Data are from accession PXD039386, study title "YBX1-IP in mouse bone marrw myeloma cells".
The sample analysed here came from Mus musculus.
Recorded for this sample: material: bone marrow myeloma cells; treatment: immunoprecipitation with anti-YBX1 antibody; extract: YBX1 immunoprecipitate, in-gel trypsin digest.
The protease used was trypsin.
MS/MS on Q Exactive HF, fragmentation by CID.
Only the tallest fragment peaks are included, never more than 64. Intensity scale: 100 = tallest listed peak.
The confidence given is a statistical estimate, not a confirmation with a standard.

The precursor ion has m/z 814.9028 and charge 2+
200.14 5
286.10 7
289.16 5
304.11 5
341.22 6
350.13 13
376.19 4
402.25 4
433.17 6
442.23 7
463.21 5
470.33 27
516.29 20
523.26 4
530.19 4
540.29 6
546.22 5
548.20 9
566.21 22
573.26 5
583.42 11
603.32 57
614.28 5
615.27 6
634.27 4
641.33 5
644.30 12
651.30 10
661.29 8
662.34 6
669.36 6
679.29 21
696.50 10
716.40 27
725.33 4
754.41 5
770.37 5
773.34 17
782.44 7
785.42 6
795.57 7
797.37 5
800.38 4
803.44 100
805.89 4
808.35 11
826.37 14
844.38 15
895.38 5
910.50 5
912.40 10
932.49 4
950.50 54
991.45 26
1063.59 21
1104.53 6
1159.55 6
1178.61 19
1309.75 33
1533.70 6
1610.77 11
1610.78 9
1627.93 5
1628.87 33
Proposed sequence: DTSFDLFSISNINR
Confidence: very high, 99%
Modifications: none | Monoisotopic mass: 1627.7842 Da | Precursor mass error: +4.2 ppm | Share of listed intensity explained: 54% | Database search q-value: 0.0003 | Species: Mus musculus | Neutral mass: 1627.791 Da
Matched peaks:
ion	m/z
y2	289.16
y3	402.25
y4	516.29
y5	603.32
y6	716.40
y7	803.44
y8	950.50
y9	1063.59
y10	1178.61
b3	304.11
b5	566.21
b6	679.29
b7	826.37
y8-H2O	932.49
b3-H2O	286.10
b4-H2O	433.17
b5-H2O	548.20
b6-H2O	661.29
b7-H2O	808.35
b8-H2O	895.38
a6	651.30
precursor-H2O^2	805.89
FDL internal	376.19
FDLF internal	523.26